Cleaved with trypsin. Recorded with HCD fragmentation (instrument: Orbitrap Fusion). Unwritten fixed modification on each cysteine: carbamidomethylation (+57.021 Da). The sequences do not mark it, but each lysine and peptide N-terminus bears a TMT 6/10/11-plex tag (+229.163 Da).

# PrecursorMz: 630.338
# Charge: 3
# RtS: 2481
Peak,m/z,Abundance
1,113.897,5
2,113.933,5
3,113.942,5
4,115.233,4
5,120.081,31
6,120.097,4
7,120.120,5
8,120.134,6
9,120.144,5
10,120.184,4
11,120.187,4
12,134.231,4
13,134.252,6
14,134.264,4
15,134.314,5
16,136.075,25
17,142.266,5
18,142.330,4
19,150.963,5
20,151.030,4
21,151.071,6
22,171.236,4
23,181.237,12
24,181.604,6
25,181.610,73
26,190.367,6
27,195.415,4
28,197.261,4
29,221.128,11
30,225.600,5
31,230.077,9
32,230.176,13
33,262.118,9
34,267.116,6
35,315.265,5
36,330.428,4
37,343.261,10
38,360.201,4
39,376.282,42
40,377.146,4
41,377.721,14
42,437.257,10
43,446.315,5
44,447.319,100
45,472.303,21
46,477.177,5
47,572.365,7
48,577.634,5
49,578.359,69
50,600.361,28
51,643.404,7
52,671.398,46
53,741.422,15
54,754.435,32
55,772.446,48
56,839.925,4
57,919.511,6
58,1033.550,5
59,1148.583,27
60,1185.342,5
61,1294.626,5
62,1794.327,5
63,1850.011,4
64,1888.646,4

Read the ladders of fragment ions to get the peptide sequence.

The precursor m/z of 630.338 at charge 3+ translates to a neutral mass of 1887.992 Da.

Stepping through the y ions from the C-terminus, beginning from water plus a proton (19.018):
y1 376.282: +357.264 = K(+229.16)
y2 447.319: +71.037 = A
y3 578.359: +131.040 = M
y4 741.422: +163.063 = Y
From the final y ion to the full peptide (MH+): 1147.58 = residues not identified by this step

b ladder (N-terminus first), start = proton (1.007):
b1 343.261: +342.254 = L/I with the terminal +229.16
b2 472.303: +129.042 = E
b3 600.361: +128.058 = Q
b4 671.398: +71.037 = A
b5 772.446: +101.048 = T
b6 919.511: +147.065 = F
b7 1033.550: +114.039 = N
b8 1148.583: +115.033 = D

The matching sequence is IEQATFNDYMAK, which has a calculated mass of 1887.981 Da. The steps do not tell L from I, so the letters chosen there are not shown by the ladders.

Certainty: confident
Peak assignments:
- Imm-F, 120.081
- Imm-Y, 136.075
- int ND, 230.077
- int FN, 262.118
- a1, 315.265
- b1, 343.261
- y1, 376.282
- int FND, 377.146
- y2, 447.319
- b2, 472.303
- a3, 572.365
- y3, 578.359
- b3, 600.361
- a4, 643.404
- b4, 671.398
- y4, 741.422
- b5-H2O, 754.435
- b5, 772.446
- b6, 919.511
- b7, 1033.550
- b8, 1148.583
- b9-NH3, 1294.626